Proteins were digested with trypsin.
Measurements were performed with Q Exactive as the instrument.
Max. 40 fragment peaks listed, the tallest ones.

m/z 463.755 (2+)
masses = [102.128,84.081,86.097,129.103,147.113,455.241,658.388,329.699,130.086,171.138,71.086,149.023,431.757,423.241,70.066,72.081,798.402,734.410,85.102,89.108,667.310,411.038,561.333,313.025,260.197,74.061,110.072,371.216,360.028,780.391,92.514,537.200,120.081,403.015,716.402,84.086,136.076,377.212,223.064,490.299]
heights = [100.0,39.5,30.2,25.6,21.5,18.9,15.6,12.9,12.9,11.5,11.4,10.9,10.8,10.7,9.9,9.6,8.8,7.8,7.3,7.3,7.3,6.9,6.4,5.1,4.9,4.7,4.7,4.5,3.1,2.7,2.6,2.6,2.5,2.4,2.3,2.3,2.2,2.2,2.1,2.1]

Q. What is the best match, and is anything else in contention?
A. KDYM[+15.9949]IIK (prob. 90%)

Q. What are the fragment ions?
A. immonium K-NH3 84.081, immonium L/I 86.097, y1-H2O 129.103, y1-NH3 130.086, immonium Y 136.076, y1 147.113, y2 260.197, parent-CH4SO 2+ 431.757, parent-NH3 2+ 455.241, b4-NH3 537.200, b5 667.310, y6-CH4SO 734.410, b6 780.391, y6 798.402

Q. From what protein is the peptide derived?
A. Putative vitellogenin-1 (A0A4D5RGV6, Ixodes scapularis), residues 63 to 69.

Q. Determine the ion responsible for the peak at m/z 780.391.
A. m/z 780.391, ion b6, the first 6 residues (KDYMII), charge 1+.

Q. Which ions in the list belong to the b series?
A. b5 and b6.